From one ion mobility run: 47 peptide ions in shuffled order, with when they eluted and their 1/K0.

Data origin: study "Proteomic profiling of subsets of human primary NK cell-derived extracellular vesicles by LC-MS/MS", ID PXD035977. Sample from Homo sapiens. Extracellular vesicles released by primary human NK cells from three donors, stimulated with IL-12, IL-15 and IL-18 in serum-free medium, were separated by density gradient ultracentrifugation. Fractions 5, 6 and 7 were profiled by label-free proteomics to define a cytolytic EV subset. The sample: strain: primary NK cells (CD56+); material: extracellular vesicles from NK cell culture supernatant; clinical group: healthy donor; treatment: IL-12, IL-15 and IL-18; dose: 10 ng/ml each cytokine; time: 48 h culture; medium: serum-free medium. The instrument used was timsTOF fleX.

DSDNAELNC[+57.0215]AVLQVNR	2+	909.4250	27.5	1.084
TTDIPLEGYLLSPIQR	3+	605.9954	49.1	0.904
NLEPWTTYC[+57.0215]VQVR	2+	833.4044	33.0	1.074
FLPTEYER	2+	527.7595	18.8	0.871
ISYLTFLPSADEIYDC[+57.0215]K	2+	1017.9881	50.1	1.194
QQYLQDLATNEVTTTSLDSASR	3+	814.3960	33.7	0.948
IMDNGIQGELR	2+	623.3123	20.9	0.912
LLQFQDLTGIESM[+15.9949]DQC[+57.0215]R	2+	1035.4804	39.1	1.174
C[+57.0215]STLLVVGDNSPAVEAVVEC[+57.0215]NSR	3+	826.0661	39.2	1.069
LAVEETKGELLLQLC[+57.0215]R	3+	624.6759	32.5	0.908
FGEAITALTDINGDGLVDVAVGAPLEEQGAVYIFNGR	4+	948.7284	61.3	1.171
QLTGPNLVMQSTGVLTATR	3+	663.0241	38.6	0.959
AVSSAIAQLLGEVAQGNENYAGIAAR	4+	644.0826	55.5	0.906
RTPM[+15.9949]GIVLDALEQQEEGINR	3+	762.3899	35.5	0.917
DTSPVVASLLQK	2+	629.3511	32.0	0.939
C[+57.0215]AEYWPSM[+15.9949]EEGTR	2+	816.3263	19.0	1.011
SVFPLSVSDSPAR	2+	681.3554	30.0	0.978
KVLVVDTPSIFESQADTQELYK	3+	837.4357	37.2	1.011
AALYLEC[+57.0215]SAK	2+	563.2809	16.1	0.867
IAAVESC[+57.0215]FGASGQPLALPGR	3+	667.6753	34.1	0.943
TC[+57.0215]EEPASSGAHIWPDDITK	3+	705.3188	24.3	0.862
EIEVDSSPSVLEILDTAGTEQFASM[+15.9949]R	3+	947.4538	54.8	1.087
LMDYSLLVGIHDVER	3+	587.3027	38.5	0.897
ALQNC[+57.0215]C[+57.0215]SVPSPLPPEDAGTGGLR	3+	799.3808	28.9	0.952
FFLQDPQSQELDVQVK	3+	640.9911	36.6	0.871
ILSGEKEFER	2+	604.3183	11.9	0.941
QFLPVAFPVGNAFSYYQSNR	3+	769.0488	53.7	0.960
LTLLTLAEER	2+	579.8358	35.0	0.934
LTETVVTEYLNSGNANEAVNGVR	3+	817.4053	35.5	1.040
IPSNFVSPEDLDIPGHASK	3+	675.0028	31.4	0.938
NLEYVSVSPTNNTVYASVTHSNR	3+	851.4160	28.8	1.023
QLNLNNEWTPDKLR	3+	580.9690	26.9	0.878
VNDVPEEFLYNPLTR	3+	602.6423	43.6	0.867
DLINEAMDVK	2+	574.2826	30.8	0.898
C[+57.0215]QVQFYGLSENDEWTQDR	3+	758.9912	33.9	0.980
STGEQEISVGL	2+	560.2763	29.3	0.872
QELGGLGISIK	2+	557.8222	28.9	0.901
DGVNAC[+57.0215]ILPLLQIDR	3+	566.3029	52.6	0.867
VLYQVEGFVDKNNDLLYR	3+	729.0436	36.0	0.900
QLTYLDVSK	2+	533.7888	21.5	0.860
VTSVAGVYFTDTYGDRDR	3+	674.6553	26.2	0.901
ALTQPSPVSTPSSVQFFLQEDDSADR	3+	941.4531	43.6	1.037
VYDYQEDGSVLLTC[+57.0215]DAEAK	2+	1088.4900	30.0	1.218
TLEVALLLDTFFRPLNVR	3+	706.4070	62.7	0.942
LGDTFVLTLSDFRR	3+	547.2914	40.0	0.855
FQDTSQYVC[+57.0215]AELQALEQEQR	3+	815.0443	43.6	1.038
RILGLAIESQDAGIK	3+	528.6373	26.6	0.856